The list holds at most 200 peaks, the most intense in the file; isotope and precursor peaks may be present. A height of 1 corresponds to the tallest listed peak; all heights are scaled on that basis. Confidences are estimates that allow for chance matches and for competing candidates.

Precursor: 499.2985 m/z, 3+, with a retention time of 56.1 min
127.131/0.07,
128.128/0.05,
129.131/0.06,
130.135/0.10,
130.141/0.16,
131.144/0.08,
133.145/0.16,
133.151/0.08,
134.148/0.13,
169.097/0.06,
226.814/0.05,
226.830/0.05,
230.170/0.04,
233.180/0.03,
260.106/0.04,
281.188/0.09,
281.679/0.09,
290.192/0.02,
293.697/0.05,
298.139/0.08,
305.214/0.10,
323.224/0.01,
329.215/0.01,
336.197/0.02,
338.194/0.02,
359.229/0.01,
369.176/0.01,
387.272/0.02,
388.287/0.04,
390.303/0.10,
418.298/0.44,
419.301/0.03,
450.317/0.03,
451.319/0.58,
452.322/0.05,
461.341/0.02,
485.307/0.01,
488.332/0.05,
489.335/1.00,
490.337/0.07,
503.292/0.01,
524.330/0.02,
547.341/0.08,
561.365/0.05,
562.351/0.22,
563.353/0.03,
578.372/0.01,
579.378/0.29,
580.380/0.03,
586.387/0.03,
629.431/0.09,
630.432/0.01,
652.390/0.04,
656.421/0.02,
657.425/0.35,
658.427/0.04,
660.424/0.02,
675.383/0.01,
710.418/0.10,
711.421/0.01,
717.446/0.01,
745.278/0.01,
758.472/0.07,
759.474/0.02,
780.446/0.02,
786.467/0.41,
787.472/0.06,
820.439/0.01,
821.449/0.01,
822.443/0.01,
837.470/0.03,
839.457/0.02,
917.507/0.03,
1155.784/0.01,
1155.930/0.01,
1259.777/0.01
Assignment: [TMTpro]-IAPAEMQK[TMTpro], 99%
PTMs: a TMTpro tag on the N-terminus and a TMTpro tag on K8 | Formula: C54[13C]14H116N12[15N]4O18S | Monoisotopic mass: 1494.8725 Da | Matched intensity: 86% | Measured neutral mass: 1494.874 Da | Order taken from the database: none
Annotated peaks: reporter ion (127.131) | reporter ion (128.128) | reporter ion (129.131) | reporter ion (130.135) | reporter ion (130.141) | reporter ion (131.144) | reporter ion (133.145) | reporter ion (133.151) | reporter ion (134.148) | int AP (169.097) | int MQ (260.106) | y(2)-NH3 2+ (281.679) | y(2) 2+ (290.192) | int PAE (298.139) | cleaved tag (305.214) | int APAE (369.176) | a(1) (390.303) | b(1) (418.298) | b(1) isotope (419.301) | y(1) (451.319) | y(1) isotope (452.322) | a(2) (461.341) | b(2) (489.335) | b(2) isotope (490.337) | y(2)-H2O (561.365) | y(2)-NH3 (562.351) | y(2)-NH3 isotope (563.353) | y(2) (579.378) | y(2) isotope (580.380) | b(3) (586.387) | a(4) (629.431) | a(4) isotope (630.432) | b(4) (657.425) | b(4) isotope (658.427) | y(3) (710.418) | y(3) isotope (711.421) | a(5) (758.472) | a(5) isotope (759.474) | b(5) (786.467) | b(5) isotope (787.472) | y(4)-H2O (821.449) | y(4) (839.457) | b(6) (917.507)

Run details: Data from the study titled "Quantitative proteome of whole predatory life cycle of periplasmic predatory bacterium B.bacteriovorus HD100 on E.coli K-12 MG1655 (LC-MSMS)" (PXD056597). This sample is of Bdellovibrio bacteriovorus HD100 origin. Experimental condition: strain: HD100 and K-12 MG1655; material: cell pellet; genotype: wild type; medium: Ca/HEPES buffer. The peptides come from proteins digested with trypsin. Instrument for these spectra: Orbitrap Fusion Lumos.